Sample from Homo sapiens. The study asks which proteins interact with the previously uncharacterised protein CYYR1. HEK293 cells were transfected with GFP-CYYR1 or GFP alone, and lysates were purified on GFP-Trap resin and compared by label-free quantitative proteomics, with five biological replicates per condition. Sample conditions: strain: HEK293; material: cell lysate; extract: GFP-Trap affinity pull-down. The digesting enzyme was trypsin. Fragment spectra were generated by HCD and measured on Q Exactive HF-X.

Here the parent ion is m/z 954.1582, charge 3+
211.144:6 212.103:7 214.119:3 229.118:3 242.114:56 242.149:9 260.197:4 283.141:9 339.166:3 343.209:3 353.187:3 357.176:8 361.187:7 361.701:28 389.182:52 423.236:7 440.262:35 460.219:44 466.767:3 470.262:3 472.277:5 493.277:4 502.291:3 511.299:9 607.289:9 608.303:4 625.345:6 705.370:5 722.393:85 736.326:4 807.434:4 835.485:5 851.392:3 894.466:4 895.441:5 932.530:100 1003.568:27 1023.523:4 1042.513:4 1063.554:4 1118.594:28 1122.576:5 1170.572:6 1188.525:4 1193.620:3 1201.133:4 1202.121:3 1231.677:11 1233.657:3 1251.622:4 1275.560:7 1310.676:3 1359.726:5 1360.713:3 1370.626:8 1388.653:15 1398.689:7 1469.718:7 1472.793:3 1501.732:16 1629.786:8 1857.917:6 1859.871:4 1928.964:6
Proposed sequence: [+42.0106]-AQFAFESDLHSLLQLDAPIPNAPPAR
Est. probability: 0.99
Modifications: acetylation on the N-terminus
Error: -1.0 ppm
Share of listed intensity explained: 88%
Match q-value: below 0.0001
From protein: Cell division cycle protein 20 homolog (CDC20, Q12834)
Residues: 2-27
Organism: Homo sapiens
Precursor neutral mass: 2859.453 Da
Order not shown by the fragments: A1-Q2, S7-H10, P24-R26
Explained peaks: 932.530 -> y9; 722.393 -> y7; 242.114 -> b2; 389.182 -> b3; 460.219 -> b4; 440.262 -> y4; 361.701 -> y7^2+; 1118.594 -> y11; 1003.568 -> y10; 1501.732 -> b13; 1388.653 -> b12; 1231.677 -> y12; 283.141 -> int(PNA); 242.149 -> int(LQ); 607.289 -> b5; 511.299 -> y5; 1629.786 -> b14; 357.176 -> int(QLD); 1370.626 -> b12-H2O; 1275.560 -> b11; 212.103 -> int(PN); 361.187 -> a3; 423.236 -> y4-NH3; 211.144 -> int(PI); 625.345 -> y6; 1857.917 -> b16; 1928.964 -> b17; 1359.726 -> y13; 835.485 -> y8; 705.370 -> y7-NH3; 1188.525 -> b10; 736.326 -> b6; 493.277 -> int(PIPNA); 1201.133 -> y22^2+; 214.119 -> a2; 502.291 -> y10^2+; 466.767 -> y9^2+; 229.118 -> int(DL); 353.187 -> y7-NH3^2+; 343.209 -> y3; 470.262 -> int(LQLD); 1202.121 -> b22-H2O^2+